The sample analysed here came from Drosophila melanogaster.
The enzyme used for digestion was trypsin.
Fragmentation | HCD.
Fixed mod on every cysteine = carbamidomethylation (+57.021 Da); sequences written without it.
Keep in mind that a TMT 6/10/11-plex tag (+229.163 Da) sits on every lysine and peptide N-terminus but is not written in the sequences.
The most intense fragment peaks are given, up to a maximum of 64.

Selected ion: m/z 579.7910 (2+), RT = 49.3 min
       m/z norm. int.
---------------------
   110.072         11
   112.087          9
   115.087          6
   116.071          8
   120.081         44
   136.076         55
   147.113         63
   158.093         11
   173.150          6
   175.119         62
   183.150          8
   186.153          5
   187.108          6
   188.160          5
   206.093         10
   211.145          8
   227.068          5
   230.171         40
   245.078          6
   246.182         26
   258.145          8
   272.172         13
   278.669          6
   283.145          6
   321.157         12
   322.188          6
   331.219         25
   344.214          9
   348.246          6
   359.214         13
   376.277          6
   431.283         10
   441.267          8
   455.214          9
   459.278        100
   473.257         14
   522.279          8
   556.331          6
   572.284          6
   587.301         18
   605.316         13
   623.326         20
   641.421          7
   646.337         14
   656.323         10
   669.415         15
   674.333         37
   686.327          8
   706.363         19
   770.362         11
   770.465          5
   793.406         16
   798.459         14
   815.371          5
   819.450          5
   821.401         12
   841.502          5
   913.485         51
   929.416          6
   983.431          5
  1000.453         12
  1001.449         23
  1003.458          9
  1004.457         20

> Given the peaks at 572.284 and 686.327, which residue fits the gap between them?
Gap: 114.043 | Match: asparagine (N) | Residue mass: 114.043

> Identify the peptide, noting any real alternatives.
  NENSFYR - 0.99

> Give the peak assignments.
immonium R-NH3 at 112.087, immonium F at 120.081, immonium Y at 136.076, y1-NH3+ at 158.093, y1+ at 175.119, whole tag at 230.171, y2-NH3+ at 321.157, b1+ at 344.214, b2+ at 473.257, y4+ at 572.284, b3+ at 587.301, a4+ at 646.337, b4-H2O+ at 656.323, b4+ at 674.333, y5+ at 686.327, a5+ at 793.406, y6+ at 815.371, b5+ at 821.401

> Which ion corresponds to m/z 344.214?
m/z 344.214 is labelled b1+, which refers to the first residue (N), charge 1+.

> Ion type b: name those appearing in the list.
b1, b2, b3, b4 and b5.